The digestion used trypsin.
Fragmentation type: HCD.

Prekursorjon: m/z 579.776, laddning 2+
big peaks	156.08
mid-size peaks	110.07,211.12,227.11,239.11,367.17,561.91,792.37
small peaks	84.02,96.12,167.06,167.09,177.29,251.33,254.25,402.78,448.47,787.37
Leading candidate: THQHQGTAAAH
ID confidence: highly likely
Mods: none | Chemical formula: C47H71N19O16 | Calculated monoisotopic mass: 1157.5326 Da | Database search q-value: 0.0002 | Observed mass: 1157.537 Da
Annotation: [(110.07, "imm. H"), (156.08, "y1"), (211.12, "a2"), (227.11, "y2"), (239.11, "b2"), (367.17, "b3")]